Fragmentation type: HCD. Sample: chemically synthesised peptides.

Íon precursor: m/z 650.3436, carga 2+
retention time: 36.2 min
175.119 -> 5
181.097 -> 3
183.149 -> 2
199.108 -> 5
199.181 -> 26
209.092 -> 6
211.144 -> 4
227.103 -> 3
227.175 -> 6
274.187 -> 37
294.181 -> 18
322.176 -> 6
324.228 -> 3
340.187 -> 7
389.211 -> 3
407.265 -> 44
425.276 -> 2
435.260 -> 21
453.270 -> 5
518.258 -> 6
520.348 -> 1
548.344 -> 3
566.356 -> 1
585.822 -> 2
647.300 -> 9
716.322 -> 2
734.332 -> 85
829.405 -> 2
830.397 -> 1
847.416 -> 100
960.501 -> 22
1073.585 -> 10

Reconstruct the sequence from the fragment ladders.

At charge 2+, a precursor m/z of 650.3436 gives a neutral mass of 1298.673 Da.

From a start of water plus a proton (19.018), the y ions read from the C-terminal end:
y1 175.119: +156.101 = R
y2 274.187: +99.068 = V
y3 389.211: +115.024 = D
y4 518.258: +129.047 = E
y5 647.300: +129.042 = E
y6 734.332: +87.032 = S
y7 847.416: +113.084 = L/I
y8 960.501: +113.085 = L/I
y9 1073.585: +113.084 = L/I
Difference between MH+ and the last y ion: 226.09 = a gap that may be E + P (this step gives no order)

In the b series, reading runs from the N-terminus and begins at a proton (1.007):
b2 227.103: +226.096 = a gap that may be E + P (this step gives no order)
b3 340.187: +113.084 = L/I
b4 453.270: +113.083 = L/I
b5 566.356: +113.086 = L/I

Reading, N- to C-terminus: [226.096]LLLSEEDVR (unresolved stretches are given as masses). Leu and Ile weigh the same, so both are written L.

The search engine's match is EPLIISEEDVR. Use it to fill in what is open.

The gap of 226.096 is EP, calculated 226.095.
The whole peptide comes to 1298.672 Da, against 1298.673 measured.

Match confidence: confident, 99%
Labelled peaks: 175.119 y1+; 274.187 y2+; 389.211 y3+; 518.258 y4+; 647.300 y5+; 734.332 y6+; 847.416 y7+; 960.501 y8+; 1073.585 y9+; 585.822 y10++; 227.103 b2+; 340.187 b3+; 453.270 b4+; 566.356 b5+; 716.322 y6-H2O+; 829.405 y7-H2O+; 830.397 y7-NH3+; 209.092 b2-H2O+; 322.176 b3-H2O+; 435.260 b4-H2O+; 548.344 b5-H2O+; 199.108 a2+; 425.276 a4+; 183.149 internal-PL-CO; 199.181 internal-LI-CO; 211.144 internal-PL; 227.175 internal-LI; 324.228 internal-PLI